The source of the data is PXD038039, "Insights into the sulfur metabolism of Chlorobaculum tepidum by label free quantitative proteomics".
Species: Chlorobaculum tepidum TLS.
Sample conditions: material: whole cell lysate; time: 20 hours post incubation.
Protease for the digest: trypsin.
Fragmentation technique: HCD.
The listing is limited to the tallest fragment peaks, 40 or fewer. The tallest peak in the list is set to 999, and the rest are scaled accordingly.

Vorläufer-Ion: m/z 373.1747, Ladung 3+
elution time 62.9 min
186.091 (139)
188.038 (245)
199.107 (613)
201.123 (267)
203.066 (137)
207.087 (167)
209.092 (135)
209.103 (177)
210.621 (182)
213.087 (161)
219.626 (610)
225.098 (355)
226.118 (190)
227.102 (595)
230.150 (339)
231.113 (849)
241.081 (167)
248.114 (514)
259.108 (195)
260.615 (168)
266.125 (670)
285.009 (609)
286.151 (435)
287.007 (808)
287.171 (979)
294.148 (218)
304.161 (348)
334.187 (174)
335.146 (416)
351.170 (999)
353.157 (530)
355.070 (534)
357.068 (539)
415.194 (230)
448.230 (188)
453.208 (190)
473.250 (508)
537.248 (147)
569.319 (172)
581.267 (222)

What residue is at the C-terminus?
K (lysine).

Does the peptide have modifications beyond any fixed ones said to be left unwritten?
Modified: yes (oxidation on M9).

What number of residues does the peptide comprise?
Its length is 10 residues.

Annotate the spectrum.
294.148 (y2) | 351.170 (y3) | 537.248 (y4) | 266.125 (b3) | 353.157 (b4) | 581.267 (b6) | 230.150 (y2-CH4SO) | 287.171 (y3-CH4SO) | 473.250 (y4-CH4SO) | 260.615 (y4-NH3²⁺) | 248.114 (b3-H2O) | 335.146 (b4-H2O) | 448.230 (b5-H2O) | 415.194 (int. LDW) | 453.208 (int. HSLD)

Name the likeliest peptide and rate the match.
GAHSLDWGM[+15.9949]K
How sure: confident, 99%

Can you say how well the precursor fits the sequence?
The theoretical value, m/z 373.1747, yields a relative error of 0.0 ppm.